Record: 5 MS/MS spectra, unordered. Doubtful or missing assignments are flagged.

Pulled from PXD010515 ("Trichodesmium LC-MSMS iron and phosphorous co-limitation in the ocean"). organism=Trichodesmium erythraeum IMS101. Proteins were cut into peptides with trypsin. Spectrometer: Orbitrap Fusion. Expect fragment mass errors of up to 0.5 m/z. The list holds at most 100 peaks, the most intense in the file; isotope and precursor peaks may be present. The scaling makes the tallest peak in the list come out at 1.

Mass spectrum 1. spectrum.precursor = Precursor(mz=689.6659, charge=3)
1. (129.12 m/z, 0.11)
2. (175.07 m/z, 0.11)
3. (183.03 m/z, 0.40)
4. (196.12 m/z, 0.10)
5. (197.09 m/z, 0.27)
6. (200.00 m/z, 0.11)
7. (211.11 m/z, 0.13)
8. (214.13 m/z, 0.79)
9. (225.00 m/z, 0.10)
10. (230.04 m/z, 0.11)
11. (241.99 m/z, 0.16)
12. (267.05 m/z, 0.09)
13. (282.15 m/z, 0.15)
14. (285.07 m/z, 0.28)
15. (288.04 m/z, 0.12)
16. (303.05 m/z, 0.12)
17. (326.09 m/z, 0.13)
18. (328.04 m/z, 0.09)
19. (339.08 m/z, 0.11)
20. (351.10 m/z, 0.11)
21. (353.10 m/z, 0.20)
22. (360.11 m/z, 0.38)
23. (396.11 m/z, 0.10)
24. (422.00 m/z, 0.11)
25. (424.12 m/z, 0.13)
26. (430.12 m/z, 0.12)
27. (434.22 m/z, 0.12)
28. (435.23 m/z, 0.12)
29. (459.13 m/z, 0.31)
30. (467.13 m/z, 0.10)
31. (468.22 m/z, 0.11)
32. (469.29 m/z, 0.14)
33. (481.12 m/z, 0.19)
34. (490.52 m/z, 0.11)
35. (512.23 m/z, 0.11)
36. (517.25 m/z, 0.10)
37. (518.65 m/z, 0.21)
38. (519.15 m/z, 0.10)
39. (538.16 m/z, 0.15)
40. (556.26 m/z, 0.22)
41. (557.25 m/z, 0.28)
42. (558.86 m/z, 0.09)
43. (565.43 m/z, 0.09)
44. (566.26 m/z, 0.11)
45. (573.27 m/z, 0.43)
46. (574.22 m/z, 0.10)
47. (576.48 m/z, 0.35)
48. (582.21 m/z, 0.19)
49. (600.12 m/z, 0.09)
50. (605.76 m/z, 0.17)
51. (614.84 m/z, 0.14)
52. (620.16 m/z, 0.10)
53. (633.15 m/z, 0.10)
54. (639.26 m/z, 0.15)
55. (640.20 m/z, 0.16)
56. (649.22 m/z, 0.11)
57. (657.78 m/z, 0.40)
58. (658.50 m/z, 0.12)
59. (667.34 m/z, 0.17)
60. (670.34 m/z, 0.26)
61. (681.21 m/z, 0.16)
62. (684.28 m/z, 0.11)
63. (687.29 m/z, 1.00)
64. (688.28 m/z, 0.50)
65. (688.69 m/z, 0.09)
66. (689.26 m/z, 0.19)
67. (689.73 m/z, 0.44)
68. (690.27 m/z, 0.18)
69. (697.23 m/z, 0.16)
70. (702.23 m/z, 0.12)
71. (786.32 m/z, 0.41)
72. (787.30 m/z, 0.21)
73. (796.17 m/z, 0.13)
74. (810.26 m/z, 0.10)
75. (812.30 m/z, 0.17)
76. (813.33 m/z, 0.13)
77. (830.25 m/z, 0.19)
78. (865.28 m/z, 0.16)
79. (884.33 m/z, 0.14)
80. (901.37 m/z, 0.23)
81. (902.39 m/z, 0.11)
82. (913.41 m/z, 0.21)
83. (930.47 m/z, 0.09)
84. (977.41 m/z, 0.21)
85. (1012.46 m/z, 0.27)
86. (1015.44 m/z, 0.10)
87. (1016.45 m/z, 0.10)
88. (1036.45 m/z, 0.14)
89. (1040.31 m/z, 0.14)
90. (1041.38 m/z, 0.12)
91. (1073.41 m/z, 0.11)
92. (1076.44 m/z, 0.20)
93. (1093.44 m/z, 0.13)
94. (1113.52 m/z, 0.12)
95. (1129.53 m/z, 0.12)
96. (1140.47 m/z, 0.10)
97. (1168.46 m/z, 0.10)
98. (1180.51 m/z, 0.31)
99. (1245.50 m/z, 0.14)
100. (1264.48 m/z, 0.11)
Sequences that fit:
#1 QIPIAANDN(deam)GGNDVNNVNAR	65%
#2 QIPIAANDNGGN(deam)DVNNVNAR	20%
#3 QIPIAAN(deam)DNGGNDVNNVNAR	10%
Precursor neutral mass: 2065.976 Da
Ion assignments (top candidate):
  175.07 y1
  214.13 a2
  241.99 b2
  339.08 b3
  360.11 y3
  434.22 b4-H2O
  435.23 b4-NH3
  459.13 y4
  556.26 y5-NH3 or y11-H2O^2+
  565.43 y11^2+
  566.26 a6
  573.27 y5
  574.22 y5 13C
  687.29 y6
  688.28 y6 13C
  786.32 y7
  787.30 y7 13C
  884.33 y8-NH3
  901.37 y8
  902.39 y8 13C
  913.41 y18^2+
  977.41 b10-H2O
  1015.44 y9
  1129.53 y11

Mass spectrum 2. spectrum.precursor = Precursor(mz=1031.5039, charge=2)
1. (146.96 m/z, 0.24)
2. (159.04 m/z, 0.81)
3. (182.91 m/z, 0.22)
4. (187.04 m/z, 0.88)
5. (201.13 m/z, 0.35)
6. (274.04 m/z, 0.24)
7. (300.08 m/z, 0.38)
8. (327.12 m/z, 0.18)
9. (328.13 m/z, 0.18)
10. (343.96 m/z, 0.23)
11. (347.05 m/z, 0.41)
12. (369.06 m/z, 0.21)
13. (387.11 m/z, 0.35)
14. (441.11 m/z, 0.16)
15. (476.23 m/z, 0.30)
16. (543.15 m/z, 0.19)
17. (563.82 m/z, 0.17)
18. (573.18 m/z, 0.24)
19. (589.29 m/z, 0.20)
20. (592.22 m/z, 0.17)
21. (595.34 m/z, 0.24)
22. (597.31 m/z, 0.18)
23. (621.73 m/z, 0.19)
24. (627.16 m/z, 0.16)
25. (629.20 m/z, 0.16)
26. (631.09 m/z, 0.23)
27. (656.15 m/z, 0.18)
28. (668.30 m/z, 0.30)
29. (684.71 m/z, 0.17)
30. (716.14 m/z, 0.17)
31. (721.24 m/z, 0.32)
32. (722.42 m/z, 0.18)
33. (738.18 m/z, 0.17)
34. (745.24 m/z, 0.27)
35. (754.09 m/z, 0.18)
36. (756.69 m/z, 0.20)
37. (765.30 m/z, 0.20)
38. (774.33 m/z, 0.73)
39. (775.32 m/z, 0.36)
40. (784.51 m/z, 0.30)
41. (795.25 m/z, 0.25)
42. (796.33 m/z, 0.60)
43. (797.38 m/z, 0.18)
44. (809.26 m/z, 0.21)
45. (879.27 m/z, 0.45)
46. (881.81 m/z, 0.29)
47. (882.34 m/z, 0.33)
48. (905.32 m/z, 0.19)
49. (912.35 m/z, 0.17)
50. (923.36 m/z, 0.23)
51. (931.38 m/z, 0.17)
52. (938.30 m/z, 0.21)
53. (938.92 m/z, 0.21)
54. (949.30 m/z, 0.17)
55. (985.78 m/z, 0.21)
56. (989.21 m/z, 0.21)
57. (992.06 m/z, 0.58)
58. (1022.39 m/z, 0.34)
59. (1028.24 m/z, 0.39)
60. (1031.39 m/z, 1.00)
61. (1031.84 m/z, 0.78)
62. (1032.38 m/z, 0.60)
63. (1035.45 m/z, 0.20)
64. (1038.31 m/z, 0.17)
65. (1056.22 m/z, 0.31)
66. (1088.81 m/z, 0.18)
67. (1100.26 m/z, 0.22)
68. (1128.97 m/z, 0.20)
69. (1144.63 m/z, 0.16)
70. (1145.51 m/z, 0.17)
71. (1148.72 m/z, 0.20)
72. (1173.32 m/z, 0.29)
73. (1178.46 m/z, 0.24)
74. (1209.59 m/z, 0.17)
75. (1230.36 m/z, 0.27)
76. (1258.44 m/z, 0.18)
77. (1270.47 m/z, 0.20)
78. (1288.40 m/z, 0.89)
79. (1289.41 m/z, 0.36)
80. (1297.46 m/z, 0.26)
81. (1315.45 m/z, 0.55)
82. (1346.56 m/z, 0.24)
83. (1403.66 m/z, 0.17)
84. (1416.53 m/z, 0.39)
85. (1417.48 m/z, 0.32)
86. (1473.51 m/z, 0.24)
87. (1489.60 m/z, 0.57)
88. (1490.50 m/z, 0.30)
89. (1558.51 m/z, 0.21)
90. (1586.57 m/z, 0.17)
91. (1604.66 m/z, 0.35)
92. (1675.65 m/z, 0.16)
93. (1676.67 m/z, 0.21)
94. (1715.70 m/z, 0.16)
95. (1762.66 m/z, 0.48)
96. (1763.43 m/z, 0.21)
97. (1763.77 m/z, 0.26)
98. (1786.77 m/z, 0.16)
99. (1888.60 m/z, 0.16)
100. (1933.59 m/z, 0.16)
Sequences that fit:
#1 SVISADSSGSFIDGAGLESLK and a sodium ion in place of a proton (+21.982 Da), position not fixed by the fragments	90%
Precursor neutral mass: 2060.993 Da
Ion assignments:
  146.96 y1
  159.04 a2
  187.04 b2
  300.08 b3
  347.05 y3
  369.06 b4-H2O
  387.11 b4
  476.23 y4
  573.18 b6
  589.29 y5
  745.24 y15^2+
  774.33 y8
  775.32 y8 13C
  882.34 y18^2+
  938.30 y19^2+
  1022.39 prec-H2O^2+
  1038.31 b11
  1258.44 y12
  1270.47 b13-H2O
  1288.40 b13
  1289.41 b13 13C
  1315.45 y13
  1416.53 b15
  1417.48 b15 13C
  1473.51 b16
  1489.60 y15
  1490.50 y15 13C
  1586.57 b17
  1604.66 y16
  1675.65 y17
  1715.70 b18
  1762.66 y18

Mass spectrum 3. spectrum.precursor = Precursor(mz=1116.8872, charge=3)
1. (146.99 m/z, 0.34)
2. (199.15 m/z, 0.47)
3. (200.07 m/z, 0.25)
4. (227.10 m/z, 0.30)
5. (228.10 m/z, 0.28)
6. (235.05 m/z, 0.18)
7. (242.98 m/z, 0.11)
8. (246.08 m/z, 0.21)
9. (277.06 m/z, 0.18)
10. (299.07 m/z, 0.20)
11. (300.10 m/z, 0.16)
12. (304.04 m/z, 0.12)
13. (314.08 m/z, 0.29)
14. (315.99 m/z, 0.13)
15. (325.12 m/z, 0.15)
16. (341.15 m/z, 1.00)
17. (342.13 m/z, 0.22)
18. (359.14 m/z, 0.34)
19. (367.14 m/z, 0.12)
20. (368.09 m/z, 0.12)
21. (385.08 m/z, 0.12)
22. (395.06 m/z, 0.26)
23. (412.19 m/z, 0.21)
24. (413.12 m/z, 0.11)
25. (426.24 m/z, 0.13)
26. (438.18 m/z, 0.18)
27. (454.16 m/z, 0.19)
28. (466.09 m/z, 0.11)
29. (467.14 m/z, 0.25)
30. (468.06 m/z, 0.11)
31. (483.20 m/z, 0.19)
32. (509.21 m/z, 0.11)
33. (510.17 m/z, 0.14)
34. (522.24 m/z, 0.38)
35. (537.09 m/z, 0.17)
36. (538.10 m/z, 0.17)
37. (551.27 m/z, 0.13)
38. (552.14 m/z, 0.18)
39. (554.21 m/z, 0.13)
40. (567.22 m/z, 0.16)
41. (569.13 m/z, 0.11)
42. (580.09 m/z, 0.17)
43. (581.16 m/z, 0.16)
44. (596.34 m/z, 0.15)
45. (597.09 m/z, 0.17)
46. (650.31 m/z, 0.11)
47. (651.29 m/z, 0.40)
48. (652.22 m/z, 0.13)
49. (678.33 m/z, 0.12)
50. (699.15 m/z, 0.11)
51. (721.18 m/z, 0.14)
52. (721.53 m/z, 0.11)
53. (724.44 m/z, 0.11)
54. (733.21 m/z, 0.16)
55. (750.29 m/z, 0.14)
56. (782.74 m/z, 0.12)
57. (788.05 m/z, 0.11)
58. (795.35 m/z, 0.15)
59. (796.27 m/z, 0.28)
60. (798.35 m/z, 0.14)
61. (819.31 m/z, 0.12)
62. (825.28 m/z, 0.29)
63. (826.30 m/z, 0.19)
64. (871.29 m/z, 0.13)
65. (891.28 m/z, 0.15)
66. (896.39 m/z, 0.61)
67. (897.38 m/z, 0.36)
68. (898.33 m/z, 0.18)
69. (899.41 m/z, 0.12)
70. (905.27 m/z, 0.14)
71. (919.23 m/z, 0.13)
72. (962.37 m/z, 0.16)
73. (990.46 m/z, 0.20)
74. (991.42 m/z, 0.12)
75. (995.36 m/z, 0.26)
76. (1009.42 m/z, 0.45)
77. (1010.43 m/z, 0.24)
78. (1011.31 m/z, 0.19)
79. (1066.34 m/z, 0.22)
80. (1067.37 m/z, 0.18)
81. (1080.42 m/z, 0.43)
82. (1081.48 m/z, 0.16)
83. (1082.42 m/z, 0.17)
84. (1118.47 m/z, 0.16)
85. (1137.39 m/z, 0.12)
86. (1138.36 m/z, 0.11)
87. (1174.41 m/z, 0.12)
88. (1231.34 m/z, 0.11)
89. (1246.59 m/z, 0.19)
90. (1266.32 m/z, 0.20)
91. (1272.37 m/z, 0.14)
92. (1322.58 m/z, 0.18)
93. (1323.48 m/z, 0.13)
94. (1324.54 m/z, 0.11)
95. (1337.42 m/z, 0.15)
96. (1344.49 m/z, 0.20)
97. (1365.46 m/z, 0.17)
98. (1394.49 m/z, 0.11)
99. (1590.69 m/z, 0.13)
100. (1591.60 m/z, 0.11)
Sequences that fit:
#1 LINLAAAEGHPSAVMDMSFANQALAC(pam)EYLVK	75%
#2 something else	25%
Precursor neutral mass: 3347.640 Da
Ion assignments:
  146.99 y1
  199.15 a2
  227.10 b2
  246.08 y2
  341.15 b3
  359.14 y3
  426.24 a4
  454.16 b4
  522.24 y4
  596.34 b6
  650.31 b7-NH3
  651.29 y5
  652.22 y5 13C
  796.27 b8 or b16^2+
  825.28 y6
  826.30 y6 13C
  896.39 y7
  897.38 y7 13C
  990.46 b10
  1009.42 y8
  1010.43 y8 13C
  1080.42 y9
  1081.48 y9 13C
  1174.41 b12
  1322.58 y11
  1323.48 y11 13C
  1590.69 b16
  1591.60 b16 13C

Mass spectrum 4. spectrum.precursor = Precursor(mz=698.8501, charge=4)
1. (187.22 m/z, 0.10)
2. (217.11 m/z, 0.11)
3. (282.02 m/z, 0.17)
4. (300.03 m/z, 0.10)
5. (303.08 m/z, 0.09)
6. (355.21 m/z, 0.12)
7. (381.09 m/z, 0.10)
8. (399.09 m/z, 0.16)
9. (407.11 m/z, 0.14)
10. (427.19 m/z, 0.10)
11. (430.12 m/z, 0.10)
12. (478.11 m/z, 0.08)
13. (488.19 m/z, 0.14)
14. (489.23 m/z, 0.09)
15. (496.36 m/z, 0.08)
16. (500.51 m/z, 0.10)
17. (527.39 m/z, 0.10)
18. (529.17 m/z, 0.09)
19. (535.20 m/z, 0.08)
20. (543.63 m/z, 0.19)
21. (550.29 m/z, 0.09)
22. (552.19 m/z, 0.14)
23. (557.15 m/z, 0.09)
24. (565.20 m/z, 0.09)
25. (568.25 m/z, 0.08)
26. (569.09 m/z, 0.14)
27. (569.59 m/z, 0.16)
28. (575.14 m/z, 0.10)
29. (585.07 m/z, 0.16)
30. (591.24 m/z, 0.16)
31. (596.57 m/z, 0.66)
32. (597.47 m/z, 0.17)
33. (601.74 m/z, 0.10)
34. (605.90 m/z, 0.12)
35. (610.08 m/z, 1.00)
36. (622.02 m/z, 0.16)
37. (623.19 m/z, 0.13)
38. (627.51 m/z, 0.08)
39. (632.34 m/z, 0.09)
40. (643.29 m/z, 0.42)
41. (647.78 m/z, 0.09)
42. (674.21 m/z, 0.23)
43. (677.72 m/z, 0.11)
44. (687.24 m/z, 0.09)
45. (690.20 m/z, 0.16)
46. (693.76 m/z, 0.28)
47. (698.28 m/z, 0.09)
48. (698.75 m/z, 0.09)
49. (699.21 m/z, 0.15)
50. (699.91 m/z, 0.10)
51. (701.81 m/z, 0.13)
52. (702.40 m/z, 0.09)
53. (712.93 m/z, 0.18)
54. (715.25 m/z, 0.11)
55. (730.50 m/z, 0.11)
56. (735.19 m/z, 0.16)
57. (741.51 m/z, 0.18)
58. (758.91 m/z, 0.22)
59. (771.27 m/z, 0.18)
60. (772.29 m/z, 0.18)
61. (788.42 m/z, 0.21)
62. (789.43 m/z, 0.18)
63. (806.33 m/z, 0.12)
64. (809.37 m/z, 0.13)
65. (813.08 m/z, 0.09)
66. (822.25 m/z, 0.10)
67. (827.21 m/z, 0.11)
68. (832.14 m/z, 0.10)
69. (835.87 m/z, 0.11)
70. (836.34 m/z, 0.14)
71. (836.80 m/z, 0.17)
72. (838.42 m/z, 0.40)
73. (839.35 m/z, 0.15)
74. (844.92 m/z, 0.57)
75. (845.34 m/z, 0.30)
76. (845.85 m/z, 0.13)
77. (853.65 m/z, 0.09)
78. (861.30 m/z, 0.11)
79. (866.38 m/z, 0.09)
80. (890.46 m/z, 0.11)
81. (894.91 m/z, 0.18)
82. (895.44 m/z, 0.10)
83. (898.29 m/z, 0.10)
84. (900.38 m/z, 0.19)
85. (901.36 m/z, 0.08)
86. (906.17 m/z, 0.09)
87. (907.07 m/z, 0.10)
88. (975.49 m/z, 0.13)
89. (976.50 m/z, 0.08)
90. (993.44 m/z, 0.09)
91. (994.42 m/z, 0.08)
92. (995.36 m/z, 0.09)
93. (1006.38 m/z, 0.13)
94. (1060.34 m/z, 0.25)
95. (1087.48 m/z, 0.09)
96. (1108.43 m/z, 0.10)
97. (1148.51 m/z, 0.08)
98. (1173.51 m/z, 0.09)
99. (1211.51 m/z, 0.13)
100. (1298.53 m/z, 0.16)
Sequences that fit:
#1 SETLKDN(deam)SEVGDNSLVQHPNRPLNK	90%
Explained intensity: 23%
Backbone bonds with an ion: 9 of 24
Precursor neutral mass: 2791.371 Da
Order taken from the database: S1-E2, T3-D6, N7-E9, V10-D12, S14-Q17, R21-K25
Ion assignments:
  217.11 b2
  596.57 y16^3+
  627.51 y5
  674.21 b6
  701.81 y12^2+
  741.51 y6
  758.91 y13^2+
  772.29 b7-NH3
  838.42 y7
  839.35 y7 13C
  844.92 y15^2+ or b23^3+
  975.49 y8
  976.50 y8 13C
  1060.34 y19^2+
  1087.48 b10-NH3

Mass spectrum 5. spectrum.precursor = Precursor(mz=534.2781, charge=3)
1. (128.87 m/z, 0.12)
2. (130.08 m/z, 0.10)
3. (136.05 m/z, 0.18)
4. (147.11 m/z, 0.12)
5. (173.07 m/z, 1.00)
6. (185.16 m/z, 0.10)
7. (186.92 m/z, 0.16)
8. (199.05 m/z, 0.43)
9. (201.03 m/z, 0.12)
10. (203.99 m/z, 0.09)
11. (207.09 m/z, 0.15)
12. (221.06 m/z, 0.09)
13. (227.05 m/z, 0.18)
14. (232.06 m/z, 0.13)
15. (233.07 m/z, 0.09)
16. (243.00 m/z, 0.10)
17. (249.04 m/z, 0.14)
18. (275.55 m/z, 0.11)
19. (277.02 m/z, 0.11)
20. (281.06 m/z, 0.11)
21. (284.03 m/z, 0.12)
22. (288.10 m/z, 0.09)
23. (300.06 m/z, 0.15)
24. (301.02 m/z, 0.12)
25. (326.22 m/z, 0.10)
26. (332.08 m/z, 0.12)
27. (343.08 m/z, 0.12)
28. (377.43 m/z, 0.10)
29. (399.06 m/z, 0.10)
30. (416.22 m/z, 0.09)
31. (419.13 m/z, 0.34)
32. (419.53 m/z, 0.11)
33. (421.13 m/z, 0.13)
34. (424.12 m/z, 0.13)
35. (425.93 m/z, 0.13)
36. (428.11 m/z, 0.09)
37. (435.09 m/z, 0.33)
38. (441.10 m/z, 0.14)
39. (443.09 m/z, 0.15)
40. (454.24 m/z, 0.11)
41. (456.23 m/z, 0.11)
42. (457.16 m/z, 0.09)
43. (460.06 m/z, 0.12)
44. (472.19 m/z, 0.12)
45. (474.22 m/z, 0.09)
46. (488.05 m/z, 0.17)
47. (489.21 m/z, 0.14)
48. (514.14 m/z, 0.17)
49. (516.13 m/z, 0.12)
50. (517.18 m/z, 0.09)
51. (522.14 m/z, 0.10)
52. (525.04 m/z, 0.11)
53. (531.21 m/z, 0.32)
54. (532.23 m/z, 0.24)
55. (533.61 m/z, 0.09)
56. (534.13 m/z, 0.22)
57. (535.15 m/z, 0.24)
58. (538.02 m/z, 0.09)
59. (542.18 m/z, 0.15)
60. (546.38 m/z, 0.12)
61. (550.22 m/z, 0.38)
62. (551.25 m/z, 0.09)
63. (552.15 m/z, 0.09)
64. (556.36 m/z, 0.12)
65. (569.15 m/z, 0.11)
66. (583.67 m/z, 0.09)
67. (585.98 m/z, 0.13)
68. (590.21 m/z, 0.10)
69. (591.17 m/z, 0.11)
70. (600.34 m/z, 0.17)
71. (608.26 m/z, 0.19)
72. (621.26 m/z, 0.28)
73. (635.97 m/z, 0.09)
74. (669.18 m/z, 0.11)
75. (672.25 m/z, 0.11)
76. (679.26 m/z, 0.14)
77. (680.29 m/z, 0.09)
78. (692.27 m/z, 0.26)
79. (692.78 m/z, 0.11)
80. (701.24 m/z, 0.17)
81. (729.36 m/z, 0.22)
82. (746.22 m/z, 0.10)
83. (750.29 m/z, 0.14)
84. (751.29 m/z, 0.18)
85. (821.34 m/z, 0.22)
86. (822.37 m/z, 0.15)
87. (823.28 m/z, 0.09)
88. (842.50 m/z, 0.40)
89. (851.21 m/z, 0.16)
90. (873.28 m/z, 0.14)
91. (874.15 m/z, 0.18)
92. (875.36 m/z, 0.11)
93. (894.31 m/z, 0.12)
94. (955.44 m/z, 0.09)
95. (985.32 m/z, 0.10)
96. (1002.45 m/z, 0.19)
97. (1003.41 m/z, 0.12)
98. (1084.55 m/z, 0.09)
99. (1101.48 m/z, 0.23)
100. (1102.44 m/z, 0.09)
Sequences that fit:
#1 SIGELVETAFITNGK and a sodium ion in place of a proton (+21.982 Da), position not fixed by the fragments	90%
Precursor neutral mass: 1599.812 Da
Ion assignments:
  147.11 y1
  173.07 a2
  201.03 b2
  203.99 y2
  419.13 y4
  672.25 y12^2+
  679.26 y6
  750.29 b7 or y7
  851.21 b8 or y8
  1002.45 y9
  1003.41 y9 13C
  1101.48 y10
  1102.44 y10 13C